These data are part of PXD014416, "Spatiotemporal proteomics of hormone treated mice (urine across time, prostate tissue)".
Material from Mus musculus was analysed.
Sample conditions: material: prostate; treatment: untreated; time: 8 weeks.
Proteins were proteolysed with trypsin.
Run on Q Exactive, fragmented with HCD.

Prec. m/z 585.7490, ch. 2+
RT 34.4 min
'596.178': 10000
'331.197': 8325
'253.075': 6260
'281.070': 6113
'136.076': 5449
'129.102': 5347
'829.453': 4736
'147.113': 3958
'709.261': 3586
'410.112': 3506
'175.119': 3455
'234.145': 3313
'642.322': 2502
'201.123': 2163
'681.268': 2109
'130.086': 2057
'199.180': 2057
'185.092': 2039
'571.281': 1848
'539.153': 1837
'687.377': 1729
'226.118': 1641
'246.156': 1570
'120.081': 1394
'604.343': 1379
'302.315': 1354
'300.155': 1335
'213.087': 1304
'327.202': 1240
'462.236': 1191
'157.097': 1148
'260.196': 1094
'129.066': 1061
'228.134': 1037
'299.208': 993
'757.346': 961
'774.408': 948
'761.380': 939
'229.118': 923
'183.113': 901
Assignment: C(+39.99)HEEGLMPSK 0.75
Precursor neutral mass: 1169.483 Da
Peak annotations:
147.113,y1
234.145,y2
331.197,y3
462.236,y4
761.380,y7
281.070,b2
410.112,b3
539.153,b4
596.178,b5
709.261,b6
129.102,y1-H2O
130.086,y1-NH3
253.075,a2
681.268,a6
157.097,internal PS-CO
185.092,internal PS
300.155,internal EGL